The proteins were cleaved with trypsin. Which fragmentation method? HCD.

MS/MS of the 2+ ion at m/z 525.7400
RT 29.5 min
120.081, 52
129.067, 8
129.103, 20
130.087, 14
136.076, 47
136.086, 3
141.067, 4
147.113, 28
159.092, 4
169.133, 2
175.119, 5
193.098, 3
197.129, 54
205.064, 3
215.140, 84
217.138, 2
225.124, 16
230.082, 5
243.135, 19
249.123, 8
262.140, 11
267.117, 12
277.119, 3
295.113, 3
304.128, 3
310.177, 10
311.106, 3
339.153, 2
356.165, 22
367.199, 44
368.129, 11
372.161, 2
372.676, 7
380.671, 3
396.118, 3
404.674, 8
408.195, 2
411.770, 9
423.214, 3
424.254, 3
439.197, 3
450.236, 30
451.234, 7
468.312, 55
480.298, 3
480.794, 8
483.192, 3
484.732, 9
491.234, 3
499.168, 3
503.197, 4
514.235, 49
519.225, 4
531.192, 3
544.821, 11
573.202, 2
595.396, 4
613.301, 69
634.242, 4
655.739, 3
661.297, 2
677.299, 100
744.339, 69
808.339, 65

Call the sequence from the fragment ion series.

A precursor at m/z 525.7400 with charge 2+ means a neutral mass of 1049.465 Da.

y series, reading in from the C-terminus, initial value water plus a proton (19.018):
y1 147.113: +128.095 = K
y2 310.177: +163.064 = Y
y3 367.199: +57.022 = G
y4 514.235: +147.036 = M(+15.99)
y5 677.299: +163.064 = Y
y6 808.339: +131.040 = M
MH+ - last y ion: 242.13 = a gap that fits E + L/I, or K + N (order open)

Combined: [gap 242.13]MYM[Oxidation]GYK. These steps give only the mass of each gap.

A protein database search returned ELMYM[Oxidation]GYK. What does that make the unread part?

242.13 Da is EL, whose residues add up to 242.127.
The whole peptide comes to 1049.456 Da, against 1049.465 measured.

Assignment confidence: fairly confident
What each peak is: y1 at 147.113, y2 at 310.177, y3 at 367.199, y4 at 514.235, y5 at 677.299, y5++ at 339.153, y6 at 808.339, y6++ at 404.674, b2 at 243.135, y1-H2O at 129.103, y1-NH3 at 130.087, y4-CH4SO at 450.236, y5-CH4SO at 613.301, y6-CH4SO at 744.339, y6-CH4SO++ at 372.676, b2-H2O at 225.124, b3-H2O at 356.165, b4-H2O at 519.225, a2 at 215.140, int(M[Oxidation]G) at 205.064, int(MY-CO) at 267.117, int(MY) at 295.113, int(YM[Oxidation]) at 311.106, int(YM[Oxidation]G) at 368.129, int(LMY) at 408.195, int(MYM[Oxidation]G) at 499.168, int(YM[Oxidation]GY) at 531.192, imm Y at 136.076